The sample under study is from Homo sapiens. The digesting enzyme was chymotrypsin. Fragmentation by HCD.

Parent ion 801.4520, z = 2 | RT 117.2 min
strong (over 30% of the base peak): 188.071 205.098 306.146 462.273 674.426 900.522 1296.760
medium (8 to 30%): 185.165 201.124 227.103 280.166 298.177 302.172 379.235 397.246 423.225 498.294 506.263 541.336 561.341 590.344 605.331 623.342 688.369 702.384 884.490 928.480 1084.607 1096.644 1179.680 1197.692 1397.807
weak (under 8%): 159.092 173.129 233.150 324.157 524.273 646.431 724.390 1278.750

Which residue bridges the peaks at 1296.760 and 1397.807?
Difference 101.047, in line with threonine (T) (residue mass 101.048).

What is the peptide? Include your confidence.
LVKGYLPEPVTVTW (confident)

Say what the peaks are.
ion	m/z
imm W	159.092
int VT-28	173.129
a2	185.165
int VT	201.124
y1	205.098
int PE	227.103
int PVT-18	280.166
int PVT	298.177
int TVT	302.172
y2	306.146
int PEP	324.157
int PVTV	397.246
int PEPV	423.225
int KGYL	462.273
int PVTVT	498.294
y4	506.263
int PEPVT	524.273
b5	561.341
b11-18(2+)	590.344
y5	605.331
int PEPVTV	623.342
a6	646.431
b6	674.426
y6	702.384
b8	900.522
y8	928.480
b10	1096.644
b11-18	1179.680
b11	1197.692
b12-18	1278.750
b12	1296.760
b13	1397.807

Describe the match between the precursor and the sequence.
The m/z should be 801.4505 in theory, so the error is +1.9 ppm.